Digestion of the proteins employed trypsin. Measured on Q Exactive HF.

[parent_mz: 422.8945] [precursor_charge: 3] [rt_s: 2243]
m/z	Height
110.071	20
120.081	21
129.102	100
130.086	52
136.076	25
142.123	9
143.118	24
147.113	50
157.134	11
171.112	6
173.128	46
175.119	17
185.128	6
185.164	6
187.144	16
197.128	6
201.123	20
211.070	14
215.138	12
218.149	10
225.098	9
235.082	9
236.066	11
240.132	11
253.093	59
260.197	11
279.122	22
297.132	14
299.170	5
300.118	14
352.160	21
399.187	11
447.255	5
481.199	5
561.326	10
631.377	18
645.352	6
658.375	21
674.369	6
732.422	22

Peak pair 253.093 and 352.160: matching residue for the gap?
The match is valine (V): gap 99.067, residue mass 99.068.

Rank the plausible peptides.
DHVEKPSDVLK
Chance of being right: 99%

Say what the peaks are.
110.071  Imm-H
129.102  y1-H2O
130.086  y1-NH3
147.113  y1
225.098  a2
235.082  b2-H2O
253.093  b2
260.197  y2
300.118  internal PSD
352.160  b3
399.187  internal PSDV
481.199  b4
561.326  y5
658.375  y6

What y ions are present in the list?
y1, y2, y5 and y6.

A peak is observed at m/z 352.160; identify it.
At m/z 352.160 the ion is b3, which denotes the first 3 residues (DHV), charge 1+.

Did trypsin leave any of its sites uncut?
There are none.